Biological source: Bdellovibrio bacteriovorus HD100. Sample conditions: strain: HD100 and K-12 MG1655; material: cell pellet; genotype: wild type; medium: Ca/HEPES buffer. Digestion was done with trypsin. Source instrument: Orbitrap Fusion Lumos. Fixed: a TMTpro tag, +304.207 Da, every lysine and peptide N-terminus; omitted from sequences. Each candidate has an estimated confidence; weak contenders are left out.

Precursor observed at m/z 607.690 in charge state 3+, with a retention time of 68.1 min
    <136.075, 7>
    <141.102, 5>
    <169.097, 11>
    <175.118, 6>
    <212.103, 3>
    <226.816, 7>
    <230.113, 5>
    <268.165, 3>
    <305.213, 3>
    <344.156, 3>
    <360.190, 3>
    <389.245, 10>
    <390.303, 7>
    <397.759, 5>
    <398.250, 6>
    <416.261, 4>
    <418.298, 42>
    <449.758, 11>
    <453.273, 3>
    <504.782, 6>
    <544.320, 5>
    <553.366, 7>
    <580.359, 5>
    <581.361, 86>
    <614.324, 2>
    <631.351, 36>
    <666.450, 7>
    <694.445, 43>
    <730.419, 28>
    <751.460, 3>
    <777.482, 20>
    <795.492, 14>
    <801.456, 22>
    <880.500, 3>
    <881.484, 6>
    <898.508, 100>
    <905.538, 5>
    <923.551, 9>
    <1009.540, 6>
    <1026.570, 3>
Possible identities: {"LYLTQPAVSQQIR": "near certain"}
Modifications: only the fixed ones
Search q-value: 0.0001
Neutral mass: 1820.048 Da
Residues the ladder does not order: Q11-I12
Identified fragments: imm Y = 136.075, int PA-CO = 141.102, int PA = 169.097, y1 = 175.118, int TQ-H2O = 212.103, int TQ = 230.113, int PAV = 268.165, tag ion = 305.213, int SQQ = 344.156, a1 = 390.303, y3-H2O = 398.250, y3 = 416.261, b1 = 418.298, y8++ = 449.758, y9-H2O++ = 504.782, y4 = 544.320, a2 = 553.366, b2 = 581.361, y5-NH3 = 614.324, y5 = 631.351, a3 = 666.450, b3 = 694.445, y6 = 730.419, b4-H2O = 777.482, b4 = 795.492, y7 = 801.456, y8-H2O = 880.500, y8-NH3 = 881.484, y8 = 898.508, b5-H2O = 905.538, b5 = 923.551, y9-NH3 = 1009.540, y9 = 1026.570